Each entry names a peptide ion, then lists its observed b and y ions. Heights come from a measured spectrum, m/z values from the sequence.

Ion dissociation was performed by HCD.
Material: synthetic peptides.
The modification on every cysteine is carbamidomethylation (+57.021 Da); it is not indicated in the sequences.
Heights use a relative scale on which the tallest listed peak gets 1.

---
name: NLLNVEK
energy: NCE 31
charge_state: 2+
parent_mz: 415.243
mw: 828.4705
masses: [147.113,228.134,276.155,301.679,341.218,358.221,375.224,455.261,489.267,554.330,602.351,715.435]
heights: [0.135,0.344,0.199,0.021,0.083,0.017,0.148,0.008,0.339,0.002,1.000,0.078]
label: ["y1","b2","y2","y5(2+)","b3","y6(2+)","y3","b4","y4","b5","y5","y6"]

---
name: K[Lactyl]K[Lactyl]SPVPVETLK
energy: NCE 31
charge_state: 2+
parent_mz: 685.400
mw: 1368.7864
masses: [147.113,260.197,295.181,361.245,391.226,393.242,401.239,488.271,490.287,612.348,684.393,882.529,969.562,1110.604,1169.678]
heights: [0.779,0.095,0.044,0.140,0.021,0.091,1.000,0.336,0.181,0.033,0.220,0.433,0.691,0.019,0.097]
label: ["y1","y2","y5(2+)","y3","b6(2+)","y7(2+)","b2","b3","y4","b10(2+)","b5","y8","y9","b9","y10"]

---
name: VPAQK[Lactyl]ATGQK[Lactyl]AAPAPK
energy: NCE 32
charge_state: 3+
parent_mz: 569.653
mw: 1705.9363
masses: [147.113,197.128,206.631,242.150,244.166,268.166,277.668,298.674,315.203,334.192,377.727,384.716,396.224,412.255,441.756,470.267,477.256,483.293,554.330,577.314,596.340,612.833,648.351,656.367,667.377,732.396,754.446,755.915,768.425,825.446,882.504,939.526,953.505,1040.573,1111.611,1153.621,1295.695]
heights: [0.220,0.118,0.002,0.131,1.000,0.044,0.017,0.099,0.094,0.032,0.126,0.071,0.084,0.661,0.060,0.024,0.022,0.521,0.814,0.198,0.259,0.042,0.011,0.004,0.177,0.021,0.554,0.007,0.082,0.107,0.043,0.068,0.270,0.043,0.008,0.010,0.005]
label: ["y1","b2","y4(2+)","y5(2+)","y2","b3","y6(2+)","b5(2+)","y3","b6(2+)","y7(2+)","b7(2+)","b4","y4","y8(2+)","y9(2+)","b9(2+)","y5","y6","b10(2+)","b5","b11(2+)","b12(2+)","y12(2+)","b6","b14(2+)","y7","y14(2+)","b7","b8","y8","y9","b9","y10","y11","b10","b12"]

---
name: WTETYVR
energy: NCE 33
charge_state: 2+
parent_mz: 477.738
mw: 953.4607
masses: [175.119,269.653,274.187,288.134,417.177,437.251,538.298,667.341,681.288,768.389]
heights: [0.405,0.006,0.164,0.046,0.003,0.200,0.590,0.868,0.004,1.000]
label: ["y1","y4(2+)","y2","b2","b3","y3","y4","y5","b5","y6"]

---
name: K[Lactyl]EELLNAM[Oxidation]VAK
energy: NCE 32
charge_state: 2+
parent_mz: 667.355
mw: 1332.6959
masses: [147.113,218.150,317.218,330.166,435.732,459.209,464.254,502.776,509.250,535.291,558.784,567.297,572.293,649.334,685.377,762.418,799.420,870.457,875.502,1004.544,1017.492,1116.561,1133.587]
heights: [0.269,0.273,0.112,1.000,0.010,0.709,0.100,0.018,0.028,0.124,0.022,0.109,0.129,0.524,0.056,0.424,0.021,0.037,0.249,0.634,0.044,0.015,0.252]
label: ["y1","y2","y3","b2","b7(2+)","b3","y4","y9(2+)","b8(2+)","y5","b9(2+)","y10(2+)","b4","y6","b5","y7","b6","b7","y8","y9","b8","b9","y10"]

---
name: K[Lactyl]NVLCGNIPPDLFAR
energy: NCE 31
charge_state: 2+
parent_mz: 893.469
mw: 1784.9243
masses: [175.119,246.156,315.166,393.224,408.224,414.235,429.711,506.309,527.319,534.779,550.298,621.336,630.314,640.819,686.856,687.349,718.388,744.371,815.441,858.414,928.525,1042.568,1099.589,1393.714,1471.773]
heights: [0.243,0.068,0.447,0.109,0.019,0.506,0.026,0.241,0.087,0.024,0.008,0.032,0.008,0.005,0.027,0.015,0.071,0.054,1.000,0.007,0.080,0.049,0.160,0.002,0.005]
label: ["y1","y2","b2","y3","y7(2+)","b3","b7(2+)","y4","b4","b9(2+)","y10(2+)","y5","y11(2+)","b11(2+)","y12(2+)","b5","y6","b6","y7","b7","y8","y9","y10","b12","y13"]

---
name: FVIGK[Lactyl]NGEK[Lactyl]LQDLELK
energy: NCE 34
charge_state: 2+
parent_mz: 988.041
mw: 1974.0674
masses: [147.113,247.144,260.197,360.228,389.239,417.250,502.324,617.350,731.409,745.409,788.430,858.493,1058.609,1187.652,1244.673,1358.716,1358.731,1558.832,1615.854,1728.938]
heights: [0.269,1.000,0.395,0.104,0.146,0.069,0.289,0.350,0.065,0.383,0.097,0.535,0.381,0.124,0.588,0.796,0.796,0.082,0.478,0.098]
label: ["y1","b2","y2","b3","y3","b4","y4","y5","b6","y6","b7","y7","y8","y9","y10","y11","b11","y12","y13","y14"]

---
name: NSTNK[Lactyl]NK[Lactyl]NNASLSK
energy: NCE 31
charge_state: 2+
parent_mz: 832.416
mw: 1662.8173
masses: [147.113,202.082,234.145,303.130,347.229,417.173,434.261,467.254,505.298,524.275,617.289,619.341,624.333,681.355,715.847,731.332,733.384,931.448,933.500,1045.491,1047.543,1247.659,1317.603,1361.702,1462.750,1517.719]
heights: [0.473,0.522,1.000,0.086,0.604,0.193,0.942,0.012,0.293,0.014,0.317,0.422,0.232,0.174,0.003,0.049,0.669,0.079,0.621,0.012,0.882,0.393,0.030,0.237,0.117,0.002]
label: ["y1","b2","y2","b3","y3","b4","y4","y8(2+)","y5","y9(2+)","b5","y6","y10(2+)","y11(2+)","b12(2+)","b6","y7","b7","y8","b8","y9","y10","b11","y11","y12","b13"]

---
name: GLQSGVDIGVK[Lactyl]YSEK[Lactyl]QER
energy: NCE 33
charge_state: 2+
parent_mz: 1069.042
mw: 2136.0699
masses: [171.113,175.119,299.171,304.162,386.203,432.220,443.225,542.293,632.336,657.320,761.379,848.411,926.494,1011.474,1211.590,1310.659,1367.680,1480.764,1595.791,1694.859,1751.881,1838.913]
heights: [0.143,0.258,0.161,0.050,0.054,0.098,0.056,0.065,0.169,0.080,0.098,0.302,0.041,0.432,0.646,0.195,1.000,0.307,0.475,0.050,0.088,0.125]
label: ["b2","y1","b3","y2","b4","y3","b5","b6","y4","b7","y5","y6","b10","y7","y8","y9","y10","y11","y12","y13","y14","y15"]

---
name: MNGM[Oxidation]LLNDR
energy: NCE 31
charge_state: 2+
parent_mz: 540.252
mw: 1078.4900
masses: [175.119,246.091,290.146,303.112,389.200,404.189,417.711,450.148,517.273,563.232,630.357,777.392,834.414,948.457]
heights: [0.160,0.066,0.014,0.028,0.289,0.135,0.133,0.010,0.191,0.008,0.137,0.192,1.000,0.096]
label: ["y1","b2","y2","b3","y6(2+)","y3","y7(2+)","b4","y4","b5","y5","y6","y7","y8"]

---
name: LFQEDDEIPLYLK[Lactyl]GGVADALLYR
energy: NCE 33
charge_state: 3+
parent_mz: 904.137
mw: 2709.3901
masses: [175.119,261.160,338.182,389.218,451.266,518.261,564.350,617.843,633.288,635.388,674.385,748.315,750.414,755.917,821.452,860.985,877.357,920.520,977.541,990.441,1034.563,1087.494,1130.573,1200.578,1234.679,1347.763,1363.642,1476.726,1510.826,1623.911,1720.963]
heights: [0.128,0.033,0.087,0.040,0.081,0.024,0.036,0.035,0.036,0.256,0.013,0.034,0.137,0.004,0.315,0.024,0.144,0.078,0.242,0.183,1.000,0.039,0.009,0.067,0.318,0.128,0.046,0.016,0.051,0.007,0.013]
label: ["y1","b2","y2","b3","y3","b4","y4","y11(2+)","b5","y5","y12(2+)","b6","y6","y13(2+)","y7","y15(2+)","b7","y8","y9","b8","y10","b9","b20(2+)","b10","y11","y12","b11","b12","y13","y14","y15"]